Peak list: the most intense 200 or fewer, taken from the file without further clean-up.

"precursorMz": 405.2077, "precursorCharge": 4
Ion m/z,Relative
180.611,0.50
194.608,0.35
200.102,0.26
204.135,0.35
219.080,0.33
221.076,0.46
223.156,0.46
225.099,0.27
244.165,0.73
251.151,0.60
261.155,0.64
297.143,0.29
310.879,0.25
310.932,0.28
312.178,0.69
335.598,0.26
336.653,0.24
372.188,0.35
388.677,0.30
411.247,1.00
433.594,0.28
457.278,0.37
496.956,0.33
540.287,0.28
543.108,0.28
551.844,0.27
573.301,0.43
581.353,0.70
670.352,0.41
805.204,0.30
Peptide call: NQSRPDHLPPSQGGK
Match confidence: highly likely
Molecular formula: C67H108N24O23; Calculated mass: 1616.8019 Da; Precursor mass error: -0.1 ppm; Matched intensity: 20%; Source protein: ADP-ribosylation factor GTPase-activating protein GCS1 (GCS1, P35197); Location: 196-210; Organism: Saccharomyces cerevisiae; Stretches of unproven order: N1-L8, P10-Q12, G14-K15
Fragment assignments: [(204.135, "y2+"), (261.155, "y3+"), (573.301, "y6+"), (670.352, "y7+"), (372.188, "y4-NH3+"), (225.099, "b2-H2O+")]

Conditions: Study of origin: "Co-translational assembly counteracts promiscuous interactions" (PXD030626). Sample origin: Saccharomyces cerevisiae. The study asks whether structural motifs in yeast nucleoporins drive co-translational assembly of nuclear pore subcomplexes. Quantitative mass spectrometry of StrepII-tagged Nsp1 pull-downs compared complex composition between Nup57 wild-type and Nup57 mutant strains (alpha-beta domain deletion and CCS1 chimeras with Nup82). Sample details: material: affinity pull-down eluate. Protein cleavage by trypsin. Spectra were acquired on Orbitrap Fusion Lumos. Note that fragments of known charge are reported as if singly charged.